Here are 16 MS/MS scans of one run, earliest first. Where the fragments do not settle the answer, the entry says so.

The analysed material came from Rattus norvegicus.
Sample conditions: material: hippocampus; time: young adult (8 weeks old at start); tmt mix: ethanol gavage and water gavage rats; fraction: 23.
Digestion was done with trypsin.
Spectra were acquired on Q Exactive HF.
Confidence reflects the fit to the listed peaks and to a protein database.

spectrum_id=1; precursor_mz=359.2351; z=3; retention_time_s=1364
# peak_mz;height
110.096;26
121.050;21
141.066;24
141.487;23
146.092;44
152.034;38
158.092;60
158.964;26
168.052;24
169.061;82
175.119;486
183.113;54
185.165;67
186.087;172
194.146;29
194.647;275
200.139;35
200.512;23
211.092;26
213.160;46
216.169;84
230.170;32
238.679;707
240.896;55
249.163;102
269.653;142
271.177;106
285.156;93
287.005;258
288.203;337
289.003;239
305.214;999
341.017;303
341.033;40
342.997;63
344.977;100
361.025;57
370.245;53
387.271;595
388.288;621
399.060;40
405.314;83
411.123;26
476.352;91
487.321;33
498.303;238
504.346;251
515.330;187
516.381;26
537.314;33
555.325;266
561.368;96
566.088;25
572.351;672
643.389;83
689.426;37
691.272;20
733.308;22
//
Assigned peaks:
175.119	y1
288.203	y2
387.271	y3
515.330	y4
572.351	y5
643.389	y6
504.346	b2
561.368	b3
689.426	b4
158.092	y1-NH3
271.177	y2-NH3
370.245	y3-NH3
498.303	y4-NH3
555.325	y5-NH3
487.321	b2-NH3
405.314	a1
476.352	a2
185.165	int(VI-CO)
186.087	int(GQ)
213.160	int(VI)
285.156	int(GQV)
305.214	intact tag
Interpretation: K(+304.21)AGQVIR - high; else (+304.21)-KAGQVIR - very low
The fragments leave the site open.
Intensity explained: 57%; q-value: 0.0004; Protein: Rab GDP dissociation inhibitor alpha (Gdi1, P50398); Order not shown by the fragments: none

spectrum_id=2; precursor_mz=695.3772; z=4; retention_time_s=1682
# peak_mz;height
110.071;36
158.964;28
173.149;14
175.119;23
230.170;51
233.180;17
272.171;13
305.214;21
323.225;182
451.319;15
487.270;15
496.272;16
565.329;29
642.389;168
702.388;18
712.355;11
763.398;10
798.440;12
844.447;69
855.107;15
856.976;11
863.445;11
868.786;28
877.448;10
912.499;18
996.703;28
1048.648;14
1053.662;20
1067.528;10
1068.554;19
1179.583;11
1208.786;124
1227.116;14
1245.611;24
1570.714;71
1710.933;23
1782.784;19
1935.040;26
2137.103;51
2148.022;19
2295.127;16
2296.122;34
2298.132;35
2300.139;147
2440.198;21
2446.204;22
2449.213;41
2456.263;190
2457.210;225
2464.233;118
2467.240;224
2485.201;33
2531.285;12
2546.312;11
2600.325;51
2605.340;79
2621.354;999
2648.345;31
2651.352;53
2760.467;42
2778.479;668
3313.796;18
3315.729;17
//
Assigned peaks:
451.319	y1
996.703	y3
1208.786	y5
1710.933	y9
565.329	b2
702.388	b3
1068.554	b6
1570.714	b10
1782.784	b12
1179.583	b7-H2O
2778.479	p
110.071	Imm-H
305.214	intact tag
Interpretation: (+304.21)-PYHTHQEEEDPDIK(+304.21)K(+304.21) - moderate

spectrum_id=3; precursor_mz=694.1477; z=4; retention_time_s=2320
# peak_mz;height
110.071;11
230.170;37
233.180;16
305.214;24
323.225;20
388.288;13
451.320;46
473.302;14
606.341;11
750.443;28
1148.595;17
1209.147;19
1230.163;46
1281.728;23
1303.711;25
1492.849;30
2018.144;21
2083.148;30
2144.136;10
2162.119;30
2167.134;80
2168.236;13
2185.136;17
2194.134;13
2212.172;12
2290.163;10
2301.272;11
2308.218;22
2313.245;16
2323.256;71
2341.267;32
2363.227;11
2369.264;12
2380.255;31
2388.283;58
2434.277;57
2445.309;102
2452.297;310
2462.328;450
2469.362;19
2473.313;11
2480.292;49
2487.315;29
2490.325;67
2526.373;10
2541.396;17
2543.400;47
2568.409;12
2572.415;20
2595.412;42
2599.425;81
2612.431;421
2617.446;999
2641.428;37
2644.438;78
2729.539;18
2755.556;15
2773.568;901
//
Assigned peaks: none
Interpretation: no reliable match

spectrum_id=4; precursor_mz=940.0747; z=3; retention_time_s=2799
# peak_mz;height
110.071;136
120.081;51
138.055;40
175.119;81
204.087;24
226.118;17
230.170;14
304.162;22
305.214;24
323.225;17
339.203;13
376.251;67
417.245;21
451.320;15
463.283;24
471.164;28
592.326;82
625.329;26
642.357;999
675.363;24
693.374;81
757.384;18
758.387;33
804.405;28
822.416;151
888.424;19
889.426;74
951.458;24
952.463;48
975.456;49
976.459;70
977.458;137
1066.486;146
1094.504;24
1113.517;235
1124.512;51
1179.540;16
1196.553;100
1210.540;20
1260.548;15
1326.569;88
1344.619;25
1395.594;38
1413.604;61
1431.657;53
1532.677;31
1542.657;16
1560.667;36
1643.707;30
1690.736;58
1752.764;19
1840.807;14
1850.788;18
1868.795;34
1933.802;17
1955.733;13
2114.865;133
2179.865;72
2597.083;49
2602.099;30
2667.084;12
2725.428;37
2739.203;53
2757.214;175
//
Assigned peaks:
175.119	y1
304.162	y2
417.245	y3
642.357	y5
757.384	y6
888.424	y7
975.456	y8
376.251	b1
463.283	b2
592.326	b3
693.374	b4
822.416	b5
951.458	b6
1066.486	b7
1210.540	b9
625.329	y5-NH3
1094.504	y9-H2O
675.363	b4-H2O
804.405	b5-H2O
226.118	int(PQ)
339.203	int(PQL)
471.164	int(HSMD)
110.071	Imm-H
120.081	Imm-F
305.214	intact tag
Interpretation: (+304.21)-ASETEEN(+0.98)GSDSFM(+15.99)HSMDPQLER - very high
Intensity explained: 52%; Protein: Dynamin-1 (Dnm1, P21575); Order not shown by the fragments: G8-S9, D10-H14, P18-Q19

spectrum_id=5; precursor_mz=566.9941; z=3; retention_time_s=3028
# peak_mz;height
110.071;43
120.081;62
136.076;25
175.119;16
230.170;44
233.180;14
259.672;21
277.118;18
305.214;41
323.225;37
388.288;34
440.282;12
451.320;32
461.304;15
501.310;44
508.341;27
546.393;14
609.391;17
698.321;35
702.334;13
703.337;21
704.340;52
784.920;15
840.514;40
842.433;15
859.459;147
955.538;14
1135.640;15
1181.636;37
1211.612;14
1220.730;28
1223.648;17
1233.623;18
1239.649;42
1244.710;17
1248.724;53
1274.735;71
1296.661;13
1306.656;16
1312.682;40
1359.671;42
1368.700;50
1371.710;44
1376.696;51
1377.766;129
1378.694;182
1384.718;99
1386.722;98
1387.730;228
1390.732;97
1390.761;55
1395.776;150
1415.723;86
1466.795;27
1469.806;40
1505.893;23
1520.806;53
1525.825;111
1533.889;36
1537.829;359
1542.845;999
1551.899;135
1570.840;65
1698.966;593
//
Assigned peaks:
840.514	y4
955.538	y5
1181.636	y7
259.672	b2^2
859.459	b5
1533.889	b8
277.118	y2-H2O
501.310	b2-NH3
842.433	b5-NH3
1274.735	b6-NH3
1505.893	a8
1698.966	p
120.081	Imm-F
305.214	intact tag
Interpretation: (+304.21)-GRPEDK(+304.21)LEF - moderate

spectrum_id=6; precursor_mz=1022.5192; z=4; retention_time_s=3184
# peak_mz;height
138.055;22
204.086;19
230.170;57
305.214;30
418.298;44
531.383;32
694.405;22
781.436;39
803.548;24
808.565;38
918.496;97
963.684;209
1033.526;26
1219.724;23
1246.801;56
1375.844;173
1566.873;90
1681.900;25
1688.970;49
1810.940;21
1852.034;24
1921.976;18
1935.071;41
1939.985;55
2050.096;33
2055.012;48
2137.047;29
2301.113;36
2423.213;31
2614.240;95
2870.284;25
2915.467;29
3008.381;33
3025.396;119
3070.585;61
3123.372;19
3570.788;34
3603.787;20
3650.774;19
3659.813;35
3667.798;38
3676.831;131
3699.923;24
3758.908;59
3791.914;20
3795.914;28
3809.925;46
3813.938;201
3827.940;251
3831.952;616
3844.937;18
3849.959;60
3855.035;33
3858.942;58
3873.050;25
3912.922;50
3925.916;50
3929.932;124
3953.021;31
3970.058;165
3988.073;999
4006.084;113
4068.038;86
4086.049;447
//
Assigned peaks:
694.405	y3
781.436	y4
918.496	y5
1033.526	y6
1566.873	y8
1681.900	y9
1810.940	y10
1939.985	y11
2055.012	y12
418.298	b1
531.383	b2
963.684	b3
1246.801	b6
1375.844	b7
1688.970	b10
1852.034	b11
1921.976	y11-H2O
2301.113	y14-H3PO4
2614.240	y17-H3PO4
1935.071	b12-H3PO4
2050.096	b13-H3PO4
2423.213	b16-H3PO4
305.214	intact tag
Interpretation: (+304.21)-LLK(+304.21)PGEEPSEYT(+79.97)DEEDTK(+304.21)DHSK(+304.21)QD - very high
Intensity explained: 23%; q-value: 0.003; Protein: Membrane-associated progesterone receptor component 2 (Pgrmc2, Q5XIU9); Order not shown by the fragments: P4-E6, P8-E10, T17-K18, K22-D24

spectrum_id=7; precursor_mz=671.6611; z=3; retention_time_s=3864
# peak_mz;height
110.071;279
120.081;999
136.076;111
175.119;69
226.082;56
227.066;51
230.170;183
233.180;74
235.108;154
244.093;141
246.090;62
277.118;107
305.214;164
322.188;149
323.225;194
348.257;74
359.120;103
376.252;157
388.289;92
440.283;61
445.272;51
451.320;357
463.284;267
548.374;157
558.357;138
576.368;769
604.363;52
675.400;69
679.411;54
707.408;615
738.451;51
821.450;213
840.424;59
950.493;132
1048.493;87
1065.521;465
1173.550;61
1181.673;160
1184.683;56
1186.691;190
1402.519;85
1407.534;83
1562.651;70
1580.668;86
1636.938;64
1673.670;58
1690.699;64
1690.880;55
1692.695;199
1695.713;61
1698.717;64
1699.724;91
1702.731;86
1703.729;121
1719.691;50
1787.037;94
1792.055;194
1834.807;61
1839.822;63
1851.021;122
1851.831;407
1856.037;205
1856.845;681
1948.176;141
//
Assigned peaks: none
Interpretation: no reliable match

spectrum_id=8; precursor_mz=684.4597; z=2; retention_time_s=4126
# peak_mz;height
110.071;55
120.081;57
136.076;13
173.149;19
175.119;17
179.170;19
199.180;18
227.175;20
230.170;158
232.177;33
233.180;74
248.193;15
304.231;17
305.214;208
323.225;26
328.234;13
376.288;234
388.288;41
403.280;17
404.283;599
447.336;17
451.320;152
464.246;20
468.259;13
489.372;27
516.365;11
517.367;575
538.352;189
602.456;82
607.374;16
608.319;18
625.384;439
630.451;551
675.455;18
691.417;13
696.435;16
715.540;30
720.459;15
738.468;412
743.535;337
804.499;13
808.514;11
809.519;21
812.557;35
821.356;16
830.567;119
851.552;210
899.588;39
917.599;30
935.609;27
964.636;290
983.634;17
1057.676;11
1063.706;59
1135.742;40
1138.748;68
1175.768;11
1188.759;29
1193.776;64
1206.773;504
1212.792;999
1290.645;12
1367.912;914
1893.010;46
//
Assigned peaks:
451.320	y1
538.352	y2
625.384	y3
738.468	y4
851.552	y5
964.636	y6
404.283	b1
517.367	b2
630.451	b3
743.535	b4
830.567	b5
917.599	b6
607.374	y3-H2O
720.459	y4-H2O
812.557	b5-H2O
899.588	b6-H2O
376.288	a1
489.372	a2
602.456	a3
715.540	a4
675.455	p-H2O^2
1367.912	p
199.180	int(LI-CO)
227.175	int(LI)
305.214	intact tag
Interpretation: (+304.21)-VLIISSK(+304.21) - low; else (+304.21)-VLLLSSK(+304.21) - low
Leucine and isoleucine cannot be told apart here.

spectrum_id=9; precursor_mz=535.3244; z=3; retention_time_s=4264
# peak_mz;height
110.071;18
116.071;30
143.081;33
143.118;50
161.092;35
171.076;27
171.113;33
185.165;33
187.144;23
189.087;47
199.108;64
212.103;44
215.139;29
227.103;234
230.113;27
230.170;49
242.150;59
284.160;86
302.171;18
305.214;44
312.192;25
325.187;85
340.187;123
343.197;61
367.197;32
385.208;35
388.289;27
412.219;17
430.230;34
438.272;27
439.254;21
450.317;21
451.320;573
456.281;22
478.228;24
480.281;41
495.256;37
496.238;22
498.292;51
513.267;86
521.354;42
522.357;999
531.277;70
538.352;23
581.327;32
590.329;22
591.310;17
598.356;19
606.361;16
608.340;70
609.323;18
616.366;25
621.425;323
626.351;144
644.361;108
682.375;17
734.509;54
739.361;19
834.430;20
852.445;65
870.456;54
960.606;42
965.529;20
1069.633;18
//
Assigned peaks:
451.320	y1
522.357	y2
621.425	y3
734.509	y4
960.606	y6
189.087	b2
302.171	b3
430.230	b4
531.277	b5
644.361	b6
870.456	b8
171.076	b2-H2O
284.160	b3-H2O
412.219	b4-H2O
513.267	b5-H2O
626.351	b6-H2O
852.445	b8-H2O
965.529	b9-H2O
161.092	a2
616.366	a6
143.118	int(VA-CO)
171.113	int(VA)
187.144	int(TL-CO)
199.108	int(PE-CO)
212.103	int(QT-H2O)
215.139	int(TL)
227.103	int(PE)
230.113	int(QT)
242.150	int(LQ)
312.192	int(TLP)
325.187	int(TLQ-H2O)
340.187	int(LPE)
343.197	int(TLQ)
439.254	int(PEIV)
456.281	int(LQTL)
305.214	intact tag
Interpretation: STLQTLPEIVAK(+304.21) - very high
Intensity explained: 82%; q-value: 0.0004; Protein: Mitochondrial proton/calcium exchanger protein (Letm1, Q5XIN6); Order not shown by the fragments: S1-T2, P7-E8

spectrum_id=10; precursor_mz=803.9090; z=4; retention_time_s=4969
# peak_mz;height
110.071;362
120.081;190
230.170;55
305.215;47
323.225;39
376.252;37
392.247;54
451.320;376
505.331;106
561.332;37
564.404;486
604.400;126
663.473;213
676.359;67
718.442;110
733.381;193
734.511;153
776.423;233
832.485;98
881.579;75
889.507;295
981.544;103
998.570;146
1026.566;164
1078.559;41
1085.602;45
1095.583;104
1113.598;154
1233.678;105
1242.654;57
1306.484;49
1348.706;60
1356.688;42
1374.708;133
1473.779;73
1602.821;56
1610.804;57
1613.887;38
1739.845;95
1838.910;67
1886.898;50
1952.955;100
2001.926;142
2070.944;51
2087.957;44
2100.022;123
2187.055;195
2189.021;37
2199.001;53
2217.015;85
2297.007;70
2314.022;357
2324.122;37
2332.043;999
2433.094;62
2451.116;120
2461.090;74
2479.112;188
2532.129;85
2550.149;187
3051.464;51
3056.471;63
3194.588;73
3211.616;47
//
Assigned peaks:
451.320	y1
564.404	y2
663.473	y3
734.511	y4
881.579	y5
1348.706	y9
1610.804	y11
1739.845	y12
1838.910	y13
1952.955	y14
2100.022	y15
2187.055	y16
2324.122	y17
392.247	b1
505.331	b2
604.400	b3
718.442	b4
832.485	b5
889.507	b6
1026.566	b7
1113.598	b8
1374.708	b10
1473.779	b11
1602.821	b12
2001.926	b15
2217.015	b17
2332.043	b18
2479.112	b19
2550.149	b20
1095.583	b8-H2O
1242.654	b9-H2O
1356.688	b10-H2O
2070.944	b16-H2O
2199.001	b17-H2O
2314.022	b18-H2O
2461.090	b19-H2O
2532.129	b20-H2O
998.570	a7
1085.602	a8
2189.021	a17
2451.116	a19
110.071	Imm-H
120.081	Imm-F
305.215	intact tag
Interpretation: (+304.21)-SIVNNGHSFNVEFDDSQDFAVLK(+304.21) with a sodium ion in place of a proton (+21.982 Da) (unlocalised) - high
Protein: Carbonic anhydrase 2 (Ca2, P27139)

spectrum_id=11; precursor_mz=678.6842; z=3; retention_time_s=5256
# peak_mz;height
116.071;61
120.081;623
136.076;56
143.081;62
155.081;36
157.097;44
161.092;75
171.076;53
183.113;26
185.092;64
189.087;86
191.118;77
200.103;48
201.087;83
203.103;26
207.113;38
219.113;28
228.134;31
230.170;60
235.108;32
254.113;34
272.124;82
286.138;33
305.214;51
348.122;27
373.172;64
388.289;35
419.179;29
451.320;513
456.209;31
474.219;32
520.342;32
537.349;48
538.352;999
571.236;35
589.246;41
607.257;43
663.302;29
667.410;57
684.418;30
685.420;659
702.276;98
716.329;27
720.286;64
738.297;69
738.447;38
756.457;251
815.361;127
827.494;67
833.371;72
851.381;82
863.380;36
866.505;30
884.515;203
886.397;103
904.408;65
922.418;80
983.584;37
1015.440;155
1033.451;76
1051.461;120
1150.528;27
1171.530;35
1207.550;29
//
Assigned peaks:
451.320	y1
538.352	y2
685.420	y3
756.457	y4
827.494	y5
884.515	y6
983.584	y7
189.087	b2
607.257	b6
738.297	b7
851.381	b8
922.418	b9
1051.461	b10
1150.528	b11
1207.550	b12
520.342	y2-H2O
667.410	y3-H2O
738.447	y4-H2O
866.505	y6-H2O
171.076	b2-H2O
272.124	b3-H2O
373.172	b4-H2O
474.219	b5-H2O
589.246	b6-H2O
720.286	b7-H2O
833.371	b8-H2O
904.408	b9-H2O
1033.451	b10-H2O
161.092	a2
143.081	int(AA)
157.097	int(VG)
185.092	int(TT-H2O)
191.118	int(AF-CO)
200.103	int(GAA)
201.087	int(AE)
203.103	int(TT)
207.113	int(FS-CO)
219.113	int(AF)
228.134	int(VGA)
235.108	int(FS)
286.138	int(EVG)
348.122	int(TDM)
419.179	int(TTTD)
120.081	Imm-F
305.214	intact tag
Interpretation: STTTTDMIAEVGAAFSK(+304.21) - very high
Intensity explained: 83%; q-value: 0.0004; Order not shown by the fragments: S1-T2, T3-D6

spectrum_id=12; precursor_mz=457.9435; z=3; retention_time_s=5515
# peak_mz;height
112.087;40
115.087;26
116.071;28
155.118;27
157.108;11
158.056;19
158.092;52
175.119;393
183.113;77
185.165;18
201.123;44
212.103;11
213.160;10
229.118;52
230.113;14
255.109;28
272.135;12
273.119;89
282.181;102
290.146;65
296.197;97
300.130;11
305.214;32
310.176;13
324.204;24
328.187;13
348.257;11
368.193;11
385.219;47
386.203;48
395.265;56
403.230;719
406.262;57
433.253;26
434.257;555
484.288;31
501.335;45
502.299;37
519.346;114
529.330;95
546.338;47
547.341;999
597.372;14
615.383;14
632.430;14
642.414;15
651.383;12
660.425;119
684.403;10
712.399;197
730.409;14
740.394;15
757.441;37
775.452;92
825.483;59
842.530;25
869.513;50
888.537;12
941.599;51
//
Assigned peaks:
175.119	y1
290.146	y2
403.230	y3
502.299	y4
615.383	y5
712.399	y6
825.483	y7
434.257	b1
547.341	b2
660.425	b3
757.441	b4
157.108	y1-H2O
158.092	y1-NH3
272.135	y2-H2O
273.119	y2-NH3
385.219	y3-H2O
386.203	y3-NH3
484.288	y4-H2O
597.372	y5-H2O
529.330	b2-H2O
642.414	b3-H2O
406.262	a1
519.346	a2
632.430	a3
185.165	int(LV-CO)
201.123	int(LD-CO)
213.160	int(LV)
229.118	int(LD)
310.176	int(D(-18.01)LV)
328.187	int(VLD)
112.087	Imm-R-NH3
305.214	intact tag
Interpretation: (+304.21)-EIID(-18.01)LVLDR - low; else (+304.21)-EIIDLVLD(-18.01)R - very low
The fragments leave the site open.

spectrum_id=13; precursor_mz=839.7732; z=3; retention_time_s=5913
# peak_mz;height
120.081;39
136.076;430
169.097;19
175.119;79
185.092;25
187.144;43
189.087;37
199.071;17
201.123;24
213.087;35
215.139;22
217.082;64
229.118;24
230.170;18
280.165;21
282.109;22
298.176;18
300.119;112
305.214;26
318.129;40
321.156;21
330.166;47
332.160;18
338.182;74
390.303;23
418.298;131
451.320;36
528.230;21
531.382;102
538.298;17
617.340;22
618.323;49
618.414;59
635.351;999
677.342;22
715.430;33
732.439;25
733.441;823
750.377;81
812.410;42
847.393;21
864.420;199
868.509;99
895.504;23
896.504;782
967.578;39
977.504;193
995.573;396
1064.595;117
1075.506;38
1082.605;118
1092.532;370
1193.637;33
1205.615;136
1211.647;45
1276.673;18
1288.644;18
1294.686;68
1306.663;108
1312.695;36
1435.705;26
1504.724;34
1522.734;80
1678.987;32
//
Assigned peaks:
175.119	y1
338.182	y2
538.298	y4
635.351	y5
750.377	y6
864.420	y7
977.504	y8
1092.532	y9
1205.615	y10
1306.663	y11
1435.705	y12
1522.734	y13
418.298	b1
531.382	b2
618.414	b3
733.441	b4
896.504	b5
995.573	b6
1082.605	b7
1211.647	b8
1312.695	b9
321.156	y2-NH3
617.340	y5-H2O
618.323	y5-NH3
847.393	y7-NH3
1075.506	y9-NH3
1288.644	y11-H2O
1504.724	y13-H2O
715.430	b4-H2O
1064.595	b7-H2O
1193.637	b8-H2O
1294.686	b9-H2O
390.303	a1
868.509	a5
967.578	a6
185.092	int(PS)
187.144	int(TL-CO)
189.087	int(SE-CO)
199.071	int(SE-H2O)
201.123	int(LS)
213.087	int(DP)
215.139	int(TL)
217.082	int(SE)
229.118	int(LD)
280.165	int(PSI-H2O)
282.109	int(DPS-H2O)
298.176	int(PSI)
300.119	int(DPS)
318.129	int(SET)
330.166	int(TLD)
136.076	Imm-Y
305.214	intact tag
Interpretation: (+304.21)-ILSDYVSETLDLNDPSIYR - very high
Intensity explained: 95%; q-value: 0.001; Order not shown by the fragments: S16-I17

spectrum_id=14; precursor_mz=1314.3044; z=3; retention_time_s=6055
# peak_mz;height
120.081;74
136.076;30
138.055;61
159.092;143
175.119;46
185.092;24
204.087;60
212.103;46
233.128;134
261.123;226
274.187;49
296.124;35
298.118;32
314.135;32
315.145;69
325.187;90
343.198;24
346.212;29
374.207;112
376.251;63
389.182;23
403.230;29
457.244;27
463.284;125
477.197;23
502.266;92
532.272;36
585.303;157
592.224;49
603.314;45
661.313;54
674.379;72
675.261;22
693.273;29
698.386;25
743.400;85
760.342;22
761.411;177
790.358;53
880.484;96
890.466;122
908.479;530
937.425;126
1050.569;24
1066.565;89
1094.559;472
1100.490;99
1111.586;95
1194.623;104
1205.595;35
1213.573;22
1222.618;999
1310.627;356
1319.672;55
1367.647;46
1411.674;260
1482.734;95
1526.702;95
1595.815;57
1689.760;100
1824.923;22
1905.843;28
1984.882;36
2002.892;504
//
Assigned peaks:
175.119	y1
274.187	y2
403.230	y3
532.272	y4
661.313	y5
790.358	y6
937.425	y7
1100.490	y8
1213.573	y9
1310.627	y10
1411.674	y11
1526.702	y12
1689.760	y13
1905.843	y15
2002.892	y16
376.251	b1
463.284	b2
674.379	b4
761.411	b5
908.479	b6
1094.559	b7
1222.618	b8
1319.672	b9
1482.734	b10
1595.815	b11
1824.923	b13
1984.882	y16-H2O
743.400	b5-H2O
890.466	b6-H2O
1205.595	b8-NH3
880.484	a6
1066.565	a7
1194.623	a8
185.092	int(SP)
212.103	int(PN)
233.128	int(PY-CO)
261.123	int(PY)
296.124	int(PSE-H2O)
314.135	int(PSE)
315.145	int(WQ)
325.187	int(IQT-H2O)
343.198	int(IQT)
374.207	int(PYI)
389.182	int(QPY)
477.197	int(PSEY)
502.266	int(QPYI)
592.224	int(PSEYD)
603.314	int(PYIQT)
693.273	int(PSEYDT)
760.342	int(PNSFWQ)
120.081	Imm-F
136.076	Imm-Y
159.092	Imm-W
Interpretation: (+304.21)-ASPNSFWQPYIQTLPSEYDTPLYFEEEEVR picked at isotope +1 - very high
Intensity explained: 92%; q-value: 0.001; Protein: Actin-histidine N-methyltransferase (Setd3, G3V6U9); Order not shown by the fragments: P3-N4, Q12-T13, S16-E17

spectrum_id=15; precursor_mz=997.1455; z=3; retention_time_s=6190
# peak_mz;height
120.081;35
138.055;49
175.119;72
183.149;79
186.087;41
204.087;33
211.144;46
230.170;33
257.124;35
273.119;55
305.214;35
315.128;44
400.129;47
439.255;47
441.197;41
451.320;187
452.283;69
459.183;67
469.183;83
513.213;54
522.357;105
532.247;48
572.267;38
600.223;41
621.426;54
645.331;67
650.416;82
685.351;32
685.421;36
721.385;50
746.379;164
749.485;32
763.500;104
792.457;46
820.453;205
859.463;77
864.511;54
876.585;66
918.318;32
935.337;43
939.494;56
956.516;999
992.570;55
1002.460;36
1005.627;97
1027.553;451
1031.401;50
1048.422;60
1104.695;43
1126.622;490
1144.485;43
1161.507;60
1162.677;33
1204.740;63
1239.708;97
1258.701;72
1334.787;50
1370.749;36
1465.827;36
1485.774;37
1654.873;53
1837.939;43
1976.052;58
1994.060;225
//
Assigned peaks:
175.119	y1
532.247	y4
645.331	y5
746.379	y6
859.463	y7
956.516	y8
1027.553	y9
1126.622	y10
1239.708	y11
1370.749	y12
1485.774	y13
935.337	b8
1048.422	b9
1161.507	b10
939.494	y8-NH3
469.183	b4-H2O
600.223	b5-H2O
918.318	b8-NH3
1031.401	b9-NH3
1144.485	b10-NH3
183.149	int(PL-CO)
186.087	int(GQ)
211.144	int(PL)
257.124	int(GQA)
273.119	int(SGQ)
315.128	int(QAD)
Interpretation: EWNGMMGELLSGQADMIVAPLTINNER - very high
Intensity explained: 57%; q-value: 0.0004; Protein: Glutamate receptor ionotropic, NMDA 1 (Grin1, P35439); Order not shown by the fragments: E1-E8, S11-A14, N24-E26

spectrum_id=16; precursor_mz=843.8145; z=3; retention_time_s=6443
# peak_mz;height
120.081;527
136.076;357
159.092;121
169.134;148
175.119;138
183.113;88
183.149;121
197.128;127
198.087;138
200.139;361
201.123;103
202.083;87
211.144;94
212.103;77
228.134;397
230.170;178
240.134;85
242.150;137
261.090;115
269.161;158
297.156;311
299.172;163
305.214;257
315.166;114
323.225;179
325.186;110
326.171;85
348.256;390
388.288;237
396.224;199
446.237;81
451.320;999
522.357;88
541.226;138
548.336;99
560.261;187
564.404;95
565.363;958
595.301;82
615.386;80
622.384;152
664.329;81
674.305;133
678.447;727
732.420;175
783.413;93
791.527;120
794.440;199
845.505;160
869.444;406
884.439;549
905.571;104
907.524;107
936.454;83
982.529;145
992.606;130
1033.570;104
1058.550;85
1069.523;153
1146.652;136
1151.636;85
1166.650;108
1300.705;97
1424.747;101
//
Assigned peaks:
451.320	y1
565.363	y2
678.447	y3
791.527	y4
905.571	y5
992.606	y6
228.134	b2
299.172	b3
794.440	b8
907.524	b9
1424.747	b14
548.336	y2-NH3
664.329	b7-NH3
1033.570	b11-H2O
1146.652	b12-H2O
200.139	a2
242.150	int(LAG)
297.156	int(ISN-H2O)
315.166	int(ISN)
325.186	int(AGPV)
326.171	int(PVE)
305.214	intact tag
Interpretation: NLAGPVEIIGSIMEISNLLNK(+304.21) - very high
Intensity explained: 46%; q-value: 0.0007; Protein: SH3 and PX domains 2A (Sh3pxd2a, A0ABK0LP68); Order not shown by the fragments: N1-L2, G4-I8, G10-E14